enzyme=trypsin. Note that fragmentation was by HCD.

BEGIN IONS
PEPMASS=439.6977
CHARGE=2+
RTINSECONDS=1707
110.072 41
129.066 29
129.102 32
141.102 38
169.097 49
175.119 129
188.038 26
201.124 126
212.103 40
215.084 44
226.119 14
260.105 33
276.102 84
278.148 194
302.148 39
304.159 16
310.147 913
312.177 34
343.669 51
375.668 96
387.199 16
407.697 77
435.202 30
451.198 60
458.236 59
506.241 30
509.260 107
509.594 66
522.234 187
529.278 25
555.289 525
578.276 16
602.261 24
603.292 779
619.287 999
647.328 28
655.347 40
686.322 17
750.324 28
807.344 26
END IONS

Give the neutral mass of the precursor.
By the relation M = (m/z − 1.00728) × 2, M is 877.381 Da.

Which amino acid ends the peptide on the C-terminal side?
R (arginine).

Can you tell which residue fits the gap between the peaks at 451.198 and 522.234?
The spacing comes out at 71.036. That corresponds to alanine (A), residue mass 71.037.

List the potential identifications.
AGMPAM[+15.9949]ER
Posterior probability: 99%

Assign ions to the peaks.
619.287	y5
310.147	y5^2
555.289	y5-64
278.148	y5-64^2
522.234	y4
175.119	y1
375.668	y6^2
407.697	p-64^2
451.198	y3
458.236	y4-64
343.669	y6-64^2
169.097	int PA
141.102	int PA-28
260.105	b3
129.066	b2
750.324	y6
807.344	y7
602.261	y5-17
304.159	y2
387.199	y3-64

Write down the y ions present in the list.
y1, y2, y3, y4, y5, y6 and y7.